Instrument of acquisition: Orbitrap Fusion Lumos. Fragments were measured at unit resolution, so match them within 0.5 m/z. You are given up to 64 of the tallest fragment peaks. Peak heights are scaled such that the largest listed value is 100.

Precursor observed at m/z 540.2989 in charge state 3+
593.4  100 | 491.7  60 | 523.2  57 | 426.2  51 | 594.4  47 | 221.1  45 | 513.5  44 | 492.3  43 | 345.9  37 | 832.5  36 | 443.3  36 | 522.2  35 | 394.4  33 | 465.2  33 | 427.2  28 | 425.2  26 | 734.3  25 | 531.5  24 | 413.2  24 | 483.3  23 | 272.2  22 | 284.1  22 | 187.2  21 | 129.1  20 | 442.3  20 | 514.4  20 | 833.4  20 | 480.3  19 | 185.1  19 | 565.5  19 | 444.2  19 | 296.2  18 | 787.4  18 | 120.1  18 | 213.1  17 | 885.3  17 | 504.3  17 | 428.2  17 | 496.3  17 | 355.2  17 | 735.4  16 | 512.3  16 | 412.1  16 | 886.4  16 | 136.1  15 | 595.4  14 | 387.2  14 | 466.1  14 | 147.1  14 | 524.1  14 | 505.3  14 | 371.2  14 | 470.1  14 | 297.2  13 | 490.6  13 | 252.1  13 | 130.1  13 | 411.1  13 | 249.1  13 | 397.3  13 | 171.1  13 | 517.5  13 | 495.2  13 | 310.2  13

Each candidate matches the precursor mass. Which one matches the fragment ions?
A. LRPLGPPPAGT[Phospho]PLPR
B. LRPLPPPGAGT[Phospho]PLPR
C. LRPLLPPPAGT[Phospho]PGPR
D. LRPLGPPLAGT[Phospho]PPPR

Option C. Ion types: b and y; matched: 3 for A, 5 for B, 15 for C and 5 for D.

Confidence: firm, 99%
Fragment assignments: 252.1 b2-H2O+, 272.2 y2+, 345.9 b6++, 394.4 b7++, 426.2 y4+, 443.3 b8++, 465.2 y9++, 480.3 b4+, 513.5 y10++, 593.4 b5+, 594.4 b5+ M+1, 734.3 y8-H3PO4+, 787.4 b7+, 832.5 y8+, 833.4 y8+ M+1